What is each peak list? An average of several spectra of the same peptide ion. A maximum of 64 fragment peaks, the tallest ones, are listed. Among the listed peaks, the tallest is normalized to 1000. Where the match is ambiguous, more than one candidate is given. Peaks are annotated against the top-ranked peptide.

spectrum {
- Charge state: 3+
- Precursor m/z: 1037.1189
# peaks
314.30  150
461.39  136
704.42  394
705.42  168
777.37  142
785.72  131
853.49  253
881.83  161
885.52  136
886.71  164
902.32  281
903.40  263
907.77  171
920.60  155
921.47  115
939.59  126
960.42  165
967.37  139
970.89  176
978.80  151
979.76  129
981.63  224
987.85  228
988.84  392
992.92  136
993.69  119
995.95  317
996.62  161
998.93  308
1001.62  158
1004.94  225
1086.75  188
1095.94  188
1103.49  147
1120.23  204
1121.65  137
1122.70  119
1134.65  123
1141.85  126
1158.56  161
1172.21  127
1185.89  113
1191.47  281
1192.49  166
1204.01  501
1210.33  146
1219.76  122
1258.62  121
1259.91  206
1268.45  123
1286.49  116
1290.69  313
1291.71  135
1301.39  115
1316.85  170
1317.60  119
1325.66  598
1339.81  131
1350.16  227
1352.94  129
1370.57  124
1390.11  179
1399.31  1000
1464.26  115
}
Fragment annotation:
* 314.30 = b3
* 461.39 = b4
* 704.42 = b6
* 705.42 = b6+i
* 777.37 = y6
* 886.71 = b17^2
* 920.60 = b8
* 921.47 = b8+i
* 960.42 = b18^2
* 967.37 = y17^2
* 988.84 = b19^2
* 1004.94 = precursor-98^3
* 1095.94 = y20^2
* 1103.49 = b10-17
* 1134.65 = y9
* 1191.47 = y10
* 1192.49 = y10+i
* 1204.01 = y22^2
* 1268.45 = y23^2
* 1290.69 = b12
* 1291.71 = b12+i
* 1301.39 = b24^2
Peptide: [Acetyl]-SAIFNESELSGLDAHSAFGNNETS[Phospho]SFQK (very low); alternatively [Acetyl]-SAIFNESELSGLDAHSAFGNNETSS[Phospho]FQK (very low); alternatively [Acetyl]-SAIFNESELSGLDAHSAFGNNET[Phospho]SSFQK (very low)
Positional isomers that this scan does not fully resolve.

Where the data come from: Biological source: Plasmodium falciparum. Frag. method: CID. Fragment tolerance: 0.5 m/z.